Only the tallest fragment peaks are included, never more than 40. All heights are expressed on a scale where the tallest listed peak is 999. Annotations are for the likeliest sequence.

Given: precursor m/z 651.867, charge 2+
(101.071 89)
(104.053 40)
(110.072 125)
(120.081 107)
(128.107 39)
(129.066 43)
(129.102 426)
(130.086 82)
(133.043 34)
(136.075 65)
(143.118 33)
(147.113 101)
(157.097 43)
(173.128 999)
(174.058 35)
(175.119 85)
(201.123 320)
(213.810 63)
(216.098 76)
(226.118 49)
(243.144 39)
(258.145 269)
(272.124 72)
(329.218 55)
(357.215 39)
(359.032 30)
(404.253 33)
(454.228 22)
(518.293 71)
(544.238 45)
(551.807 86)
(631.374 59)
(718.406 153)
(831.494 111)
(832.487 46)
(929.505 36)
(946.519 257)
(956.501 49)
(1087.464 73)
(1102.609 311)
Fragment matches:
147.113: y_1
404.253: y_3
518.293: y_4
631.374: y_5
718.406: y_6
831.494: y_7
946.519: y_8
1102.609: y_10
551.807: y_10 2+
201.123: b_2
258.145: b_3
357.215: b_4
129.102: y_1-H2O
130.086: y_1-NH3
454.228: b_5-H2O
173.128: a_2
329.218: a_4
157.097: int(GV)
243.144: int(NK)
272.124: int(GVD)
ID: SIGVDLSLNKEK
Confidence in the match: very high
Runners-up: none
Mods: none
Monoisotopic mass: 1301.7191 Da
Matched intensity: 75%
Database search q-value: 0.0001
Protein: Vitellogenin domain-containing protein (DPMN_085284, A0A9D3YGL5)
Measured neutral mass: 1301.719 Da

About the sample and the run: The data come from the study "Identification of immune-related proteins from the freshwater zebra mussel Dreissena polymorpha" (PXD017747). The specimen is from Dreissena polymorpha. Digestion was done with trypsin. The instrument was Q Exactive HF.